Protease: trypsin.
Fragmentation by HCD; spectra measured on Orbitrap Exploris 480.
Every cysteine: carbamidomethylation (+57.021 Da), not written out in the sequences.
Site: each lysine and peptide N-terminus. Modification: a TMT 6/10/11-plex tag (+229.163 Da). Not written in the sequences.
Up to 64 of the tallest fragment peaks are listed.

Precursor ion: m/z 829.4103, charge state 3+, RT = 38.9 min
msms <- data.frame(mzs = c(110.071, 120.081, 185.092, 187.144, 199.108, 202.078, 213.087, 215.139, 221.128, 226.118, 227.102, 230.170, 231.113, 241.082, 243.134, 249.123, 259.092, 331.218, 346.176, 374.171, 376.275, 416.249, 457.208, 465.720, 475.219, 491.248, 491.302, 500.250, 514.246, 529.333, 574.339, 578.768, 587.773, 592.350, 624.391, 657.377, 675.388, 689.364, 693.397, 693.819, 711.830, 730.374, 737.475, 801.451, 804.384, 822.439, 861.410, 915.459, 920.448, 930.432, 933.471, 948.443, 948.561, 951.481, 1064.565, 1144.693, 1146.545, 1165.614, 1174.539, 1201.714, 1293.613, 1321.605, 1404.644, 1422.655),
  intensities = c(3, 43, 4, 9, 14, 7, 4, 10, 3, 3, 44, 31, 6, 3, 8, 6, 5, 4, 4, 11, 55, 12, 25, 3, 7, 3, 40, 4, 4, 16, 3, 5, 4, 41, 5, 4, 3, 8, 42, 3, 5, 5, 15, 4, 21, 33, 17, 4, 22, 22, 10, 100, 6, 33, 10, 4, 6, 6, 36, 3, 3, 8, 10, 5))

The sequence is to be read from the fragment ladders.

Neutral mass 2485.209 Da (precursor m/z 829.4103, 3+).

From a start of water plus a proton (19.018), the y ions read from the C-terminal end:
y1 376.275: +357.257 = K(+229.16)
y2 491.302: +115.027 = D
y3 592.350: +101.048 = T
y4 693.397: +101.047 = T
y5 822.439: +129.042 = E
y6 951.481: +129.042 = E
y7 1064.565: +113.084 = L/I
y8 1165.614: +101.049 = T
Remainder from the last y ion to MH+: 1320.60 = an unread stretch

b series (read from the N-terminus; start 1.007, a proton):
b1 416.249: +415.242 = W with the terminal +229.16
b2 529.333: +113.084 = L/I
b3 689.364: +160.031 = C(+57.02)
b4 804.384: +115.020 = D
b5 861.410: +57.026 = G
b6 948.443: +87.033 = S
b8 1174.539: +226.096 = maybe E + P; order not shown
b9 1321.605: +147.066 = F
b10 1422.655: +101.050 = T

What the steps support is WLCDGS[226.096 Da]FTLEETTDK; they leave the rest open. Read L as L or I.

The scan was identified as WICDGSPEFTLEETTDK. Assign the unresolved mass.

226.096 Da is PE, whose residues add up to 226.095.
Whole peptide: calculated 2485.209 Da, measured 2485.209.

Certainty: confident, 99%
Peak assignments: b6+ 948.443 | y1+ 376.275 | PE internal 227.102 | immonium F 120.081 | y4+ 693.397 | y3+ 592.350 | y2+ 491.302 | b8+ 1174.539 | y6+ 951.481 | y5+ 822.439 | tag ion 230.170 | b6-H2O+ 930.432 | a6+ 920.448 | b4+ 804.384 | b5+ 861.410 | b2+ 529.333 | PE-CO internal 199.108 | b1+ 416.249 | PEF internal 374.171 | y7+ 1064.565 | y6-H2O+ 933.471 | TL internal 215.139 | b10-H2O+ 1404.644 | TL-CO internal 187.144 | b9+ 1321.605 | LE internal 243.134 | b3+ 689.364 | PEFT internal 475.219 | FT-H2O internal 231.113 | y8+ 1165.614 | a8+ 1146.545 | FT internal 249.123 | b10+ 1422.655 | EE internal 259.092 | SP internal 185.092 | a9+ 1293.613 | FT-CO internal 221.128 | EFTL internal 491.248 | EE-H2O internal 241.082 | y4-H2O+ 675.388 | y3-H2O+ 574.339